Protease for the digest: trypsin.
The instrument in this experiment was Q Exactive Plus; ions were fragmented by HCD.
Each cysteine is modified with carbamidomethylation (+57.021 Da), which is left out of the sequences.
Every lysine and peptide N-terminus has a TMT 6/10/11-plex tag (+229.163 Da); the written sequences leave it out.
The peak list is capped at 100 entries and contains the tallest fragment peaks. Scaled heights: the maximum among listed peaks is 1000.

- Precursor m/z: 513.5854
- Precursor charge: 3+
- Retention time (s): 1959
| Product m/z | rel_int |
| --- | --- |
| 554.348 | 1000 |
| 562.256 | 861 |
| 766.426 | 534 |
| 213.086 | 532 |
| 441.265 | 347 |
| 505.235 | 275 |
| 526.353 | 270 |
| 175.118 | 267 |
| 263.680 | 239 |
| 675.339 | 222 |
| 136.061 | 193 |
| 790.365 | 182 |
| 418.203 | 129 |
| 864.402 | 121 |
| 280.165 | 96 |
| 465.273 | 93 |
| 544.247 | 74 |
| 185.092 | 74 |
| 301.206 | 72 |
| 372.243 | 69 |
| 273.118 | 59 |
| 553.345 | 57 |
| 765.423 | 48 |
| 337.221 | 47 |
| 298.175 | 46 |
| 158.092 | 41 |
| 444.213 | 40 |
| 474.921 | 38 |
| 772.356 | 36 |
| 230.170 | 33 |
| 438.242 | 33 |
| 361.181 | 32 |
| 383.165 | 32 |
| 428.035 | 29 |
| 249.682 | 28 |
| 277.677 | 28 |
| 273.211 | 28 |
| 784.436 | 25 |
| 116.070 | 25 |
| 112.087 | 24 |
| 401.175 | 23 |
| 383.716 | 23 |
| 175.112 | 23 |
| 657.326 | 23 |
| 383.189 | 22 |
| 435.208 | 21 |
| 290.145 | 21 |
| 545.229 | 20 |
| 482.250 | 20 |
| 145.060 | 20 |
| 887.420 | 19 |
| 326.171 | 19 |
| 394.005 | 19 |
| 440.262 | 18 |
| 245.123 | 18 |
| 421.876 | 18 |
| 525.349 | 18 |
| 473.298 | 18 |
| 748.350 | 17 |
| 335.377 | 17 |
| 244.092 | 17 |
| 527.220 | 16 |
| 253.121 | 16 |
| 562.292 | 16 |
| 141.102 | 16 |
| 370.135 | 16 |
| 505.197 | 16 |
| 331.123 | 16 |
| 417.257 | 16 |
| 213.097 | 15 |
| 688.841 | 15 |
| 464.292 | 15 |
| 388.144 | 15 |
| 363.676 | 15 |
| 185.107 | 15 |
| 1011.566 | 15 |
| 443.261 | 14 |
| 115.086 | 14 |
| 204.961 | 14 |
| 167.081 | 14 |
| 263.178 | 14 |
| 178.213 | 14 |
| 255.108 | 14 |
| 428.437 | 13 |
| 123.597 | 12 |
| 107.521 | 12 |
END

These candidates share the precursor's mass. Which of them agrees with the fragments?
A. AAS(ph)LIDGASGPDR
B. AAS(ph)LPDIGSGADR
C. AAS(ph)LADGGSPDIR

(B)
Ion matches (b and y): 7 for A, 14 for B and 5 for C.

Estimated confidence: very high
Fragment assignments:
112.087,imm(R-NH3)
145.060,internal GS
158.092,y1-NH3
175.118,y1
185.092,internal PD-CO
213.086,internal PD
230.170,intact tag
244.092,internal GAD
253.121,y5(2+)
273.118,y2-NH3
273.211,a1
290.145,y2
301.206,b1
326.171,internal LPD
331.123,internal SGAD
361.181,y3
372.243,b2
383.189,internal PDIG
401.175,y4-NH3
418.203,y4
435.208,y9-H2O(2+)
441.265,b3-H3PO4
444.213,y9(2+)
505.235,y5
544.247,y6-H2O
545.229,y6-NH3
554.348,b4-H3PO4
562.256,y6
657.326,y7-H2O
675.339,y7
766.426,b6-H3PO4
772.356,y8-H2O
790.365,y8
864.402,b6
887.420,y9